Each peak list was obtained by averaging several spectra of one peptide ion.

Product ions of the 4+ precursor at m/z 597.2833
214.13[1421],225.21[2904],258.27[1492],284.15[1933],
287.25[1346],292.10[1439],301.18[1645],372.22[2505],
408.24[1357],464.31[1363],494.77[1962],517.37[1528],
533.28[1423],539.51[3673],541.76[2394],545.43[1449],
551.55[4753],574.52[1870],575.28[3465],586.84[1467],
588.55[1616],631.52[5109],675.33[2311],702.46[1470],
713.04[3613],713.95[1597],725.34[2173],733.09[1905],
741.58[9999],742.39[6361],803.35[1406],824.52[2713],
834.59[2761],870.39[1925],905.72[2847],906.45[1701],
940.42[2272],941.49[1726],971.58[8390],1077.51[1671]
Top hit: WNYLAAWGYALHHNNNDQAK
How sure: confident, 99%
Modified residues: none | Formula: C109H148N32O30 | Monoisotopic mass: 2385.1039 Da | Backbone bonds with an ion: 12 of 19 | Protein match: Sulfate-binding protein (sbp, P0AG78) | Residues: 154-173 | Taxon: Escherichia coli
Explained peaks:
575.28,y5
803.35,y7
940.42,y8
1077.51,y9
539.51,y9²⁺
631.52,y11²⁺
713.04,y12²⁺
741.58,y13²⁺
494.77,y13³⁺
834.59,y14²⁺
870.39,y15²⁺
905.72,y16²⁺
301.18,b2
464.31,b3
906.45,b15²⁺
586.84,y10-H2O²⁺
284.15,b2-NH3
941.49,y8 isotope

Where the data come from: Species of origin: Escherichia coli. Which fragmentation method? HCD. MS2 resolution: low (0.5 m/z tolerance).